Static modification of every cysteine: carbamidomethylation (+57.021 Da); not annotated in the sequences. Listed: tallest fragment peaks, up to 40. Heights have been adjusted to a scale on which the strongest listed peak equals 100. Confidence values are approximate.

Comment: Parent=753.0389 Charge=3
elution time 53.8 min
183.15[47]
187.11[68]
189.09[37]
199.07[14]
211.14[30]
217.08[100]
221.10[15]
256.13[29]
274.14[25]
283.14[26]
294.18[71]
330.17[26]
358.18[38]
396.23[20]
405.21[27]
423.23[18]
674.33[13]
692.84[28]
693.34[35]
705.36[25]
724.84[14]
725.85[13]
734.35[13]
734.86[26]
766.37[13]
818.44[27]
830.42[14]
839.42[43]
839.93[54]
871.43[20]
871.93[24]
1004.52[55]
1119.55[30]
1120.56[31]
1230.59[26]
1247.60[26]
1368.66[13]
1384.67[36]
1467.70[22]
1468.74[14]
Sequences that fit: {"SVSELPIM[Oxidation]HQDWLN[Ammonia-loss]GKEFK": "medium"}
Observed mass: 2256.095 Da
Fragment annotation: internal-LP-CO at 183.15, b2+ at 187.11, internal-SE-CO at 189.09, internal-SE-H2O at 199.07, internal-LP at 211.14, internal-SE at 217.08, b3-H2O+ at 256.13, b3+ at 274.14, internal-N[Ammonia-loss]GK at 283.14, y2+ at 294.18, internal-SEL at 330.17, internal-PIM[Oxidation] at 358.18, internal-LN[Ammonia-loss]GK at 396.23, y3-H2O+ at 405.21, y3+ at 423.23, y11++ at 692.84, y11++ isotope at 693.34, y6+ at 705.36, y7+ at 818.44, y14-CH4SO++ at 839.42, y14-CH4SO++ isotope at 839.93, y14++ at 871.43, y14++ isotope at 871.93, y8+ at 1004.52, y9+ at 1119.55, b10-H2O+ at 1120.56, y10-NH3+ at 1230.59, y10+ at 1247.60, y11+ at 1384.67, y12-CH4SO+ at 1467.70

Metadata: Peptides were produced with trypsin as the protease. Mass spectrometer: Q Exactive. Fragmentation method: HCD.